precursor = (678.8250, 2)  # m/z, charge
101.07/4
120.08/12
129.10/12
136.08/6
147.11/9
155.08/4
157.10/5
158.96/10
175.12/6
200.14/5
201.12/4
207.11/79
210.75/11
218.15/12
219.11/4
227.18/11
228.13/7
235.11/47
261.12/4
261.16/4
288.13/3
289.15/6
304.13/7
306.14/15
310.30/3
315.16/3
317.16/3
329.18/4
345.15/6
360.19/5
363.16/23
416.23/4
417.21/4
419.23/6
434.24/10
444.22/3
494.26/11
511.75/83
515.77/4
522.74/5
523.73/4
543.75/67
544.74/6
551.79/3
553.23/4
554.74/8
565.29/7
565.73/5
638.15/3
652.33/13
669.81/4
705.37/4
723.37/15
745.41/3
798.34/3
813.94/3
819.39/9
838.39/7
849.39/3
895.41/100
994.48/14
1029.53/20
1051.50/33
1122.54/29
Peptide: SFAGVGDASAFEAK
ID confidence: very high
PTMs: none; Chemical formula: C60H89N15O21; Calculated mass: 1355.6357 Da; Source protein: Peptidase (NVIE_000010, A0A060HLW8); Residues: 258-271; Precursor neutral mass: 1355.635 Da; Order taken from the database: S1-F2, F11-E12
Identified fragments:
mz,ion
147.11,y_1 +K
218.15,y_2 +A
494.26,y_4 +FE
565.29,y_5 +A
652.33,y_6 +S
723.37,y_7 +A
838.39,y_8 +D
895.41,y_9 +G
994.48,y_10 +V
1051.50,y_11 +G
1122.54,y_12 +A
235.11,b_2 +SF
306.14,b_3 +A
363.16,b_4 +G
129.10,y_1-18
200.14,y_2-18
201.12,y_2-17
329.18,y_3-18
288.13,b_3-18
345.15,b_4-18
444.22,b_5-18
207.11,a_2
669.81,p-18^2
157.10,internal GV
219.11,internal FA
228.13,internal AGV
120.08,Imm-F

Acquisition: Biological source: Nitrososphaera viennensis EN76. Conditions of this sample: strain: EN76; material: membrane fraction; medium: freshwater medium with ammonium chloride and pyruvate; setting: continuous bioreactor culture; extract: n-dodecyl-beta-D-maltoside solubilised membrane proteins, gel bands. Enzymatic digestion was performed using trypsin. The instrument used was Q Exactive HF. Peaks come from MaxQuant's processed lists, in which most multiply charged fragments are given as 1+.